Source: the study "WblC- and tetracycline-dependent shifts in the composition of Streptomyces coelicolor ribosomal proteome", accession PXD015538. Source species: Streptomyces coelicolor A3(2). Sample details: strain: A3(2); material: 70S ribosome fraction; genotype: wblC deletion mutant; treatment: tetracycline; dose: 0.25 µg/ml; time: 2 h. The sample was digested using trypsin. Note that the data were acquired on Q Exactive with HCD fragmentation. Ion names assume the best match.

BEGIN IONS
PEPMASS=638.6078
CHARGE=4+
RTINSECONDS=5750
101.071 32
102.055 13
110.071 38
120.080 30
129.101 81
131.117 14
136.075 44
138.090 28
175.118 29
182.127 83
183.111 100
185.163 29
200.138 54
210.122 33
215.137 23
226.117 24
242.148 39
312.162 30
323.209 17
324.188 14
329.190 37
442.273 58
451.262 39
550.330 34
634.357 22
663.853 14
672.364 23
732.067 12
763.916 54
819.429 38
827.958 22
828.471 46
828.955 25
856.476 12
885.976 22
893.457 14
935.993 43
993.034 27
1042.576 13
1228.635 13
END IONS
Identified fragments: 101.071: a1, 102.055: E immonium, 110.071: H immonium, 120.080: F immonium, 175.118: y1, 200.138: a2, 210.122: b2-18, 215.137: int IT, 242.148: int LQ, 312.162: y3-17, 323.209: b3-18, 324.188: b3-17, 329.190: y3, 442.273: y4, 451.262: b4-18, 550.330: b5-18, 634.357: p-17(4+), 663.853: y11(2+), 672.364: y6, 763.916: y13(2+), 819.429: y7, 827.958: y14(2+), 935.993: y16(2+)
Candidates, best first:
* QVLQVITDKSIVH(cam)TLFTEIGPR 35%